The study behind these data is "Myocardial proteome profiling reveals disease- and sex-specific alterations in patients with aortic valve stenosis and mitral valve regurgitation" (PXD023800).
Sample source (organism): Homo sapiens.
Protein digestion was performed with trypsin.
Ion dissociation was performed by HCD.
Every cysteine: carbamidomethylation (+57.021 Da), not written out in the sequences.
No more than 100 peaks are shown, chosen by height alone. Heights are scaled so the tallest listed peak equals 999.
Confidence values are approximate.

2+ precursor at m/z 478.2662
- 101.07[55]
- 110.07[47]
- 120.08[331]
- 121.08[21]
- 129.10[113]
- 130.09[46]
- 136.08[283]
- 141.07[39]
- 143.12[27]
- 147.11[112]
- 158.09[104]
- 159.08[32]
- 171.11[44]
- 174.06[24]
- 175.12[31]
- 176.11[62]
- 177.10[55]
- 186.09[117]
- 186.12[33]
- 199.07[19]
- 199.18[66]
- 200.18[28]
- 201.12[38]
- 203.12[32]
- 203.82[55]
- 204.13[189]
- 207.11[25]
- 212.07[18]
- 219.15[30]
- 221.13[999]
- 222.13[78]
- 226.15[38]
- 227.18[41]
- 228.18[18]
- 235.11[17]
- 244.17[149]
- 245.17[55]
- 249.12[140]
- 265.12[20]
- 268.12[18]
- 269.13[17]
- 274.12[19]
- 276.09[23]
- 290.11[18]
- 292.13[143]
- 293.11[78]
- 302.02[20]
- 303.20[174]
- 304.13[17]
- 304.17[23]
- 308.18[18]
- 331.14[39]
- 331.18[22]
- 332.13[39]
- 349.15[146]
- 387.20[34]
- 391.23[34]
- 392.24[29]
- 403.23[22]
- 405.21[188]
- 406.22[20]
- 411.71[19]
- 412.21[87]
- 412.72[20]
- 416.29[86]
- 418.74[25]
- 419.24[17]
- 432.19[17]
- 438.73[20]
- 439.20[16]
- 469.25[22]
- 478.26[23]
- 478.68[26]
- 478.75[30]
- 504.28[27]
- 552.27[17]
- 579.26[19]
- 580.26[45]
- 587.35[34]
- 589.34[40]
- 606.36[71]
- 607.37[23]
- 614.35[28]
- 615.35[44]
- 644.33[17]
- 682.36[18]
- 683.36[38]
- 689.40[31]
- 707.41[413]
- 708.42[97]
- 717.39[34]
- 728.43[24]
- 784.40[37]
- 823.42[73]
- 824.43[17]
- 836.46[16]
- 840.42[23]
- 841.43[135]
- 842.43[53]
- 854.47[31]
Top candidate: TFTW(kyn)LVGK (very likely)
Modifications: oxidation to kynurenine on W4; Monoisotopic mass: 954.5175 Da; Mass error: +0.4 ppm; Explained intensity: 53%; Protein: Unconventional myosin-Ic (MYO1C, O00159); Organism: Homo sapiens
Assignments:
a(2) 221.13
y(6) 707.41
immonium F 120.08
y(2) 204.13
internal-TW(kyn)L 405.21
y(3) 303.20
internal-TW(kyn) 292.13
b(2) 249.12
y(1)-H2O 129.10
y(1) 147.11
y(4) 416.29
a(2) iso1 222.13
y(5) 606.36
y(1)-NH3 130.09
y(5)-NH3 589.34
internal-TW(kyn)L-H2O 387.20
y(2)-H2O 186.12
y(6)-H2O 689.40
y(7) 854.47
internal-TW(kyn)LV 504.28
y(7)-H2O 2+ 418.74
internal-W(kyn)L 304.17
y(5) iso1 607.37
internal-W(kyn)LV 403.23
immonium F iso1 121.08
internal-TW(kyn)L iso1 406.22
internal-TW(kyn)-H2O 274.12
y(7)-H2O 2+ iso1 419.24
internal-FTW(kyn) 439.20